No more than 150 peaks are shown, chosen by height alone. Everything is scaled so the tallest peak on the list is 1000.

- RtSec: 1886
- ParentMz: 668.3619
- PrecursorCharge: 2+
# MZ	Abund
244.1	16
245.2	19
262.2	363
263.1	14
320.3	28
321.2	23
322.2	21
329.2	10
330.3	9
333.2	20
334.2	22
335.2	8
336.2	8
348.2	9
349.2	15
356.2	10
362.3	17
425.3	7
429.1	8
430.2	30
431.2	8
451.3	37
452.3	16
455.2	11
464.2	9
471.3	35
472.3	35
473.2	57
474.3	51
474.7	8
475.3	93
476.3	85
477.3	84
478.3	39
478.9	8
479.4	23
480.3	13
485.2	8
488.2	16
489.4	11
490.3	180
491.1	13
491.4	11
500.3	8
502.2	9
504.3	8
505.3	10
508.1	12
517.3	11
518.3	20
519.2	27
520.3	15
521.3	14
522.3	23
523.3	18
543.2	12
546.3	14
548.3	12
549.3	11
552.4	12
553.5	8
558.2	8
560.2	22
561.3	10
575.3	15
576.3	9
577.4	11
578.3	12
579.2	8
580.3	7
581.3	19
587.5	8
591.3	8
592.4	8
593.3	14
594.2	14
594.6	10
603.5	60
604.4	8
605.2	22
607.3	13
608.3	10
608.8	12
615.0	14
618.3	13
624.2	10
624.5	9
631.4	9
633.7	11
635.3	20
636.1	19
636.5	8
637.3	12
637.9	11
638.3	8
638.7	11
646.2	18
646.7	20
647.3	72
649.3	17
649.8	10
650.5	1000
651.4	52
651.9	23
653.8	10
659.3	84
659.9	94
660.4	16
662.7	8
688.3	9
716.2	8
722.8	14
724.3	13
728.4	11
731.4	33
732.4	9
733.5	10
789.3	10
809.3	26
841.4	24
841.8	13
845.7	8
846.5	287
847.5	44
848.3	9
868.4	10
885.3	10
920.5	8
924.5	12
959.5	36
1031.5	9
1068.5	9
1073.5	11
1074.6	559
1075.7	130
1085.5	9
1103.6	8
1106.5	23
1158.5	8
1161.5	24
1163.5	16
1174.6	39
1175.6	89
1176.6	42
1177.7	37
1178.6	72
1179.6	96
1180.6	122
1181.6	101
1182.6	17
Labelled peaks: 262.2 is y2 | 603.5 is b3 | 731.4 is b4 | 959.5 is b6 | 1074.6 is b7 | 1161.5 is b8 | 334.2 is a1 | 490.3 is y4 or b2 | 846.5 is y7 or b5 | 659.3 is precursor-H2O++ | 604.4 is b3 iso1 | 732.4 is b4 iso1 | 1075.7 is b7 iso1
Candidate sequences:
- [TMTpro]-GQLQDLDSR, probability 99%
PTMs: a TMTpro tag on the N-terminus
Elemental formula: C49[13C]7H95N15[15N]2O20
Intensity explained: 32%
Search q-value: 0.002
Protein: RAS protein activator like-3 (RASAL3, Q86YV0)
Protein positions: 931-939
Neutral mass: 1334.709 Da

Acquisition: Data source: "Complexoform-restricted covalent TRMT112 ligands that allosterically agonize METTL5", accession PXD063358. organism=Homo sapiens. Recorded for this sample: strain: Ramos; material: cells; extract: streptavidin enrichment of probe-labelled proteins (protein-directed ABPP); method: TMT multiplex, MS3, Orbitrap; multiplexed conditions: DMSO or competitors FWG-1A, FWG-1B, FWG-2A, FWG-2B (50 µM, 3 h) followed by alkyne probes FWG-3A, FWG-3B, FWG-4A, FWG-4B (10 µM, 1 h); fraction: 04. The peptides come from proteins digested with trypsin. Fragmentation | CID. Fragments were measured at unit resolution, so match them within 0.5 m/z.